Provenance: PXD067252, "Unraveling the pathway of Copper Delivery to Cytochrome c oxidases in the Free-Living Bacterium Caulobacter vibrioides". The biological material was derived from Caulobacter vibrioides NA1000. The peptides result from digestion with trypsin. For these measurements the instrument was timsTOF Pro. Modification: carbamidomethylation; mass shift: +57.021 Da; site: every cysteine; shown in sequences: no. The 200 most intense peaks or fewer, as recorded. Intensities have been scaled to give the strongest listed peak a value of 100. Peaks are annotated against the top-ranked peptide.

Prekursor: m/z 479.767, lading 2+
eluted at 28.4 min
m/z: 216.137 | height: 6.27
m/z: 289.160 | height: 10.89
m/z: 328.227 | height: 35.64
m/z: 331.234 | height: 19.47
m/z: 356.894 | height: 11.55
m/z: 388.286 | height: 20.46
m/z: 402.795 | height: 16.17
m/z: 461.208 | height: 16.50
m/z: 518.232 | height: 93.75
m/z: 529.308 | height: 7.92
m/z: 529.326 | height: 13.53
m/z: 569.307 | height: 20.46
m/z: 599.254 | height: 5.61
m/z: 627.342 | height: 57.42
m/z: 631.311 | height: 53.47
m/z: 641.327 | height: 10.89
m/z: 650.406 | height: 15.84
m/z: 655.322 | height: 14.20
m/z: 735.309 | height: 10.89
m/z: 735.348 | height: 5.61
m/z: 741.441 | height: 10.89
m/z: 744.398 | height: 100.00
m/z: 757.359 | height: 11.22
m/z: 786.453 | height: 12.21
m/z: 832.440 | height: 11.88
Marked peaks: 289.160 (y_2+) | 328.227 (b_3+) | 461.208 (y_4+) | 518.232 (y_5+) | 631.311 (y_6+) | 744.398 (y_7+)
Peptide call: TLLIGGDNR (high)
PTMs: none
Formula: C40H71N13O14
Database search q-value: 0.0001
Neutral mass: 957.519 Da
Residues the ladder does not order: T1-L2, G6-D7, N8-R9